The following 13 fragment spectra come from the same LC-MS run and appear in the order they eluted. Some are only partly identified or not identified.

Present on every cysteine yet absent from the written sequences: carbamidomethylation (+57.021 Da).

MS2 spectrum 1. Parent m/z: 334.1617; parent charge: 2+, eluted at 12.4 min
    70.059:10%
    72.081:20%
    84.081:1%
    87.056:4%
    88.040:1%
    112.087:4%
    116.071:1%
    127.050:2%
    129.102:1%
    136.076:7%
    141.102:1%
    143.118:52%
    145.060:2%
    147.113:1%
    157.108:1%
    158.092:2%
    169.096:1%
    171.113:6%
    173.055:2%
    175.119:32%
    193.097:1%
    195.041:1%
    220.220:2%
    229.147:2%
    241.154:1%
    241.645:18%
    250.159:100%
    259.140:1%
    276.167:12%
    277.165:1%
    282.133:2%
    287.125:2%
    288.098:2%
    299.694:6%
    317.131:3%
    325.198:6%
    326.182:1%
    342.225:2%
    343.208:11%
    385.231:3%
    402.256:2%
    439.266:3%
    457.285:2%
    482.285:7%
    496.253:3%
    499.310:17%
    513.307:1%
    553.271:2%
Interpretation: unassigned

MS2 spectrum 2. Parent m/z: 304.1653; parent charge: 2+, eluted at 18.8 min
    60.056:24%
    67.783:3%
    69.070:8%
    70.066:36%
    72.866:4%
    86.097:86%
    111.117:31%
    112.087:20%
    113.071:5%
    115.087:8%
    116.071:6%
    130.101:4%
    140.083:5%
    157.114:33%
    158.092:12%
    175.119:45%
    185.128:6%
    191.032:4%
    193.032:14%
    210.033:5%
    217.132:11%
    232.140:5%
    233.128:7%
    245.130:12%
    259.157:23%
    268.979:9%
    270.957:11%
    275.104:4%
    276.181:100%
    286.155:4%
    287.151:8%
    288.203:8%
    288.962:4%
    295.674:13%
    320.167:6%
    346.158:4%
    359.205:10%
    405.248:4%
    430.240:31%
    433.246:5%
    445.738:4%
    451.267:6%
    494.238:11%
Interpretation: unknown

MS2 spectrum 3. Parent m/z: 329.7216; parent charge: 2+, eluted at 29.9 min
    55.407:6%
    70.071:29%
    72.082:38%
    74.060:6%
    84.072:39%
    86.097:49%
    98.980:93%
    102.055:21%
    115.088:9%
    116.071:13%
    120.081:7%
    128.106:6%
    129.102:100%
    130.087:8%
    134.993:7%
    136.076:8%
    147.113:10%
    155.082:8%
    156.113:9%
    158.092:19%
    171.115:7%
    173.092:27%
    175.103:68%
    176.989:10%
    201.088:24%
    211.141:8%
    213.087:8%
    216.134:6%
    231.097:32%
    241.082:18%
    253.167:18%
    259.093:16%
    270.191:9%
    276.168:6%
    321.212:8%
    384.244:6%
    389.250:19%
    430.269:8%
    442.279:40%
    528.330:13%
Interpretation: unknown

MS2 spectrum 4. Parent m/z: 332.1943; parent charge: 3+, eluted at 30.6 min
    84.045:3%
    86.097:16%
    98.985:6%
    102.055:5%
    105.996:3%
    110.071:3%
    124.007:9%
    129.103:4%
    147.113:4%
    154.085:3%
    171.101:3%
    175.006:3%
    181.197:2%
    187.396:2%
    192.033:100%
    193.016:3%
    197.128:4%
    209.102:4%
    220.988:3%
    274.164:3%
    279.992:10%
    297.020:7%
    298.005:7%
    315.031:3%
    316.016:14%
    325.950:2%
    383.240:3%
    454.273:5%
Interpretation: LQGEIAHVK (tentative)
Peak annotations: [(84.045, "Imm-E-H2O"), (86.097, "Imm-L/I"), (102.055, "Imm-E"), (110.071, "Imm-H"), (129.103, "y1-H2O+"), (147.113, "y1+"), (383.240, "y3+"), (454.273, "y4+")]

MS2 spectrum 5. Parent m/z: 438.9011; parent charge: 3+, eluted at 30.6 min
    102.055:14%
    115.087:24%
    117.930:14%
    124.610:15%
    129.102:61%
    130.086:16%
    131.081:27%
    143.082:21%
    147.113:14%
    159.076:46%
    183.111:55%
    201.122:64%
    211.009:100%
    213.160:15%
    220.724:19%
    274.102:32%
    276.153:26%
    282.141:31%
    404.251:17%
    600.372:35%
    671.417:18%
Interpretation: unknown

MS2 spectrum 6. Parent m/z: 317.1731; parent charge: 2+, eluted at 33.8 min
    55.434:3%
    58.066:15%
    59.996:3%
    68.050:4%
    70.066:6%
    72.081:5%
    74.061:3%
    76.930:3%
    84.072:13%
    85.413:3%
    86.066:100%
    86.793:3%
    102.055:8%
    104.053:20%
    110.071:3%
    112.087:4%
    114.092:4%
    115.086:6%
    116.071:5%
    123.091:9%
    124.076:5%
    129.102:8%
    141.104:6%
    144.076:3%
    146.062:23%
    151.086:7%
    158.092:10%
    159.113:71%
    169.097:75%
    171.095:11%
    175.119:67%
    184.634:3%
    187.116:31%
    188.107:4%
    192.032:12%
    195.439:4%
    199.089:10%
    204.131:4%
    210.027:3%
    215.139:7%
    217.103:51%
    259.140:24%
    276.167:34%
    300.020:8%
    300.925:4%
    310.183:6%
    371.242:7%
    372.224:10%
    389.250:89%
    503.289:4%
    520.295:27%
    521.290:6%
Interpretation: no reliable match

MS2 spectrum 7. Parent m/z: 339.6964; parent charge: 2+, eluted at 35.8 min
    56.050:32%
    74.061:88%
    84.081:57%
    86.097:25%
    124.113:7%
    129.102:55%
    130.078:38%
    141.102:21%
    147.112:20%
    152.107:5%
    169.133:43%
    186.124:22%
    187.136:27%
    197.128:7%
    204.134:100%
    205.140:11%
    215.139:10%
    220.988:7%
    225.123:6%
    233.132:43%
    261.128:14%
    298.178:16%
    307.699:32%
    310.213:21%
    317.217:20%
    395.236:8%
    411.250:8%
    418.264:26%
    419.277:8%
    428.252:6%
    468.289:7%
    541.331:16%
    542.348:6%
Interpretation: unidentified

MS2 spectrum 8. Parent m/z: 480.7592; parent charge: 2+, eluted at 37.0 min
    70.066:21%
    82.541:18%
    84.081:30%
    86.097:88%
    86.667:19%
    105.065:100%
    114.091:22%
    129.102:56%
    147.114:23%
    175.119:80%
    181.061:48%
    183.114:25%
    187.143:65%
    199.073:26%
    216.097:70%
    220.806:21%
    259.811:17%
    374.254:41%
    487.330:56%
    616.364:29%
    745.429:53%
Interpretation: unassigned

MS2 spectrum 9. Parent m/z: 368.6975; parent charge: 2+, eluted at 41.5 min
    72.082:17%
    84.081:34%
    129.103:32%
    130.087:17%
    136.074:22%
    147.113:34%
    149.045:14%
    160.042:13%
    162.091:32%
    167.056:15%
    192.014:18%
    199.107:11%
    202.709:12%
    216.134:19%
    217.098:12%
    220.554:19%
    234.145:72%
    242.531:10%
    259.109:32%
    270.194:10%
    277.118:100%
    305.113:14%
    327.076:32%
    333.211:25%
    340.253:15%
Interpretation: unassigned

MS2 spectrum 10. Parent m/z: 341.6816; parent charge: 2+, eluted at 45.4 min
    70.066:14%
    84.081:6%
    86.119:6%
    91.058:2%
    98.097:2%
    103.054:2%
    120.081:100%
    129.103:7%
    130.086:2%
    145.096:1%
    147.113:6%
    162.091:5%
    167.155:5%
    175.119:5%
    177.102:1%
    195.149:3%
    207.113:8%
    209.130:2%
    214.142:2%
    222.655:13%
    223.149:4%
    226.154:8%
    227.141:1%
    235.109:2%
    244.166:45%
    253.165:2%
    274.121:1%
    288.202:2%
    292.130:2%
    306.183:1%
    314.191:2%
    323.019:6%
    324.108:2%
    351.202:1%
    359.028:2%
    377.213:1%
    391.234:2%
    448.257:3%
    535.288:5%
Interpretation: no confident match

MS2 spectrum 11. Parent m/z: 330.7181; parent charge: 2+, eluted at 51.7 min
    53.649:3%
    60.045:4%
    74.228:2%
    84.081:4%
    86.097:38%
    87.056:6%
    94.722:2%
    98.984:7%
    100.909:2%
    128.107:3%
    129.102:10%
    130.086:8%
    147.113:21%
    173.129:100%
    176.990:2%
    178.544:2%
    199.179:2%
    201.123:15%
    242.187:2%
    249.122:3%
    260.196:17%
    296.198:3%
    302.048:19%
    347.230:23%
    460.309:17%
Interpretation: none found

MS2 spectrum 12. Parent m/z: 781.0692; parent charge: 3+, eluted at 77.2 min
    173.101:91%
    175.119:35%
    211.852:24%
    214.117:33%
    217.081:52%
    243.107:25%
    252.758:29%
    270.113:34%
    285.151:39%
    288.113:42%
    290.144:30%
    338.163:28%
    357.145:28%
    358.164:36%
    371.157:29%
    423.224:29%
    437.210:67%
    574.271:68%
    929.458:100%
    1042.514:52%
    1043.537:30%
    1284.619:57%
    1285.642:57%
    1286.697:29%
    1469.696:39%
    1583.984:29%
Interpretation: TATDASIGGVALNQINQLHFDR (fairly confident)
Molecular formula: C100H161N31O34
Peak annotations: [(175.119, "y1+"), (214.117, "internal GGV"), (290.144, "y2+"), (371.157, "b4-H2O+"), (437.210, "y3+"), (574.271, "y4+"), (929.458, "y7+"), (1284.619, "y10+")]

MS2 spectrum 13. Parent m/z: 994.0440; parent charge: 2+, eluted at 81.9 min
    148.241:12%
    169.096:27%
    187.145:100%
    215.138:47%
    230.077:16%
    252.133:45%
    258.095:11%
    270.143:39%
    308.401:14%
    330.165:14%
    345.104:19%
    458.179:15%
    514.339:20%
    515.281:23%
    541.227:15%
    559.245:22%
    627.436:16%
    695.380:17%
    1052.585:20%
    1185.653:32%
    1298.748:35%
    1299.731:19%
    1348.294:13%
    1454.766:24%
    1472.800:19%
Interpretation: none found

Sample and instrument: This one is from Streptococcus pneumoniae TIGR4. The study checks for ribosomal protein bL27 and its N-terminal processing in purified 70S ribosomes of Streptococcus pneumoniae. Ribosomes from wild-type TIGR4 are compared with those from a TIGR4 mutant lacking the Prp protease, one run each. Protease: trypsin. Recorded on Q Exactive HF.